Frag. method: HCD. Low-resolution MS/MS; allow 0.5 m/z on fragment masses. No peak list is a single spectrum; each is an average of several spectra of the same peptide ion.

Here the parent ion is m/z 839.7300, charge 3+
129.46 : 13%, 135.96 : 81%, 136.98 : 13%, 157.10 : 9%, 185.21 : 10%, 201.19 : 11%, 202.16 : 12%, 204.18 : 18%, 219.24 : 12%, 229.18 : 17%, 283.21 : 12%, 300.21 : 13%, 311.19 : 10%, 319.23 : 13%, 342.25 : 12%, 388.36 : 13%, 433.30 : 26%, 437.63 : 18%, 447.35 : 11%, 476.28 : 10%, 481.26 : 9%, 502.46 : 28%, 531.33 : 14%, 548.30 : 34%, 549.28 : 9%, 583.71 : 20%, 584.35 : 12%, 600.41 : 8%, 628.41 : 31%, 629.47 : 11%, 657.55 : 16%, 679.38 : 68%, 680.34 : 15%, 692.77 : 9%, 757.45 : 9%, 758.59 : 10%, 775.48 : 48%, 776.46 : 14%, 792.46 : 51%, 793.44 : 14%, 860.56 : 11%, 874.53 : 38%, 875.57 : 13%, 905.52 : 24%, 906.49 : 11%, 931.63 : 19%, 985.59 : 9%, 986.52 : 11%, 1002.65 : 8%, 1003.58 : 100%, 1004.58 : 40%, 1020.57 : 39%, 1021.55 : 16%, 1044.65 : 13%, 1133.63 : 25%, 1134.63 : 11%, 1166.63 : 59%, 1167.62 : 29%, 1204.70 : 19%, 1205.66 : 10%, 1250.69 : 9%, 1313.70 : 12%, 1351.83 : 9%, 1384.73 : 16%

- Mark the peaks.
  y2 = 204.18, y3 = 319.23, y4 = 433.30, y5 = 548.30, y6 = 679.38, y7 = 792.46, y8 = 905.52, y9 = 1020.57, y11 = 1204.70, y12 = 1351.83, b4 = 481.26, b5 = 628.41, b6 = 775.48, b6^2 = 388.36, b7 = 874.53, b8 = 1003.58, b8^2 = 502.46, b9 = 1166.63, b10 = 1313.70, b10^2 = 657.55, b11 = 1384.73, b11^2 = 692.77, y5-NH3 = 531.33, y9-H2O = 1002.65, b6-H2O = 757.45, b8-NH3 = 986.52, a5 = 600.41, b16^2 or b8-H2O = 985.59, y10 or y19^2 = 1133.63, y5 isotope = 549.28, b5 isotope = 629.47, y6 isotope = 680.34, b6 isotope = 776.46, y7 isotope = 793.44, b7 isotope = 875.57, y8 isotope = 906.49, b8 isotope = 1004.58, y9 isotope = 1021.55, b9 isotope = 1167.62, y11 isotope = 1205.66

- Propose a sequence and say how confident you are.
  HNTQFFVEYFALDLLMDNDGK
Assignment confidence: confident

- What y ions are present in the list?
  y2, y3, y4, y5, y6, y7, y8, y9, y11 and y12.